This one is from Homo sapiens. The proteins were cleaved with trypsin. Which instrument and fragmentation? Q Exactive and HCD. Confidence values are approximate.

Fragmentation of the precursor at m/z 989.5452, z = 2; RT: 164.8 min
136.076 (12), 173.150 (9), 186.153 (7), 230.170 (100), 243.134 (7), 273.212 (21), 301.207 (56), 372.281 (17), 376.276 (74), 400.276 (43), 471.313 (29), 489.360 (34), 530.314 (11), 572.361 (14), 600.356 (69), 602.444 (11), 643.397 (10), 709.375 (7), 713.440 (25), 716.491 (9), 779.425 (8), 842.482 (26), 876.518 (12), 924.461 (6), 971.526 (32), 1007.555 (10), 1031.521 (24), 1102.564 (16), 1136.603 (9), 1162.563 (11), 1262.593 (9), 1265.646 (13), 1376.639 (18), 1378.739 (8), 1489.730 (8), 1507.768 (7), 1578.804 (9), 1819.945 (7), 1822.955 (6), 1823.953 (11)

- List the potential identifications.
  {"(+229.16)-AVAEIEEMC(+57.02)NILK(+229.16)": "99%"}

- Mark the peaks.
  376.276: y1+; 489.360: y2+; 602.444: y3+; 716.491: y4+; 876.518: y5+; 1007.555: y6+; 1136.603: y7+; 1265.646: y8+; 1378.739: y9+; 1507.768: y10+; 1578.804: y11+; 301.207: b1+; 400.276: b2+; 471.313: b3+; 600.356: b4+; 713.440: b5+; 842.482: b6+; 971.526: b7+; 1102.564: b8+; 1262.593: b9+; 1376.639: b10+; 1489.730: b11+; 273.212: a1+; 372.281: a2+; 572.361: a4+; 243.134: int(EI); 230.170: intact tag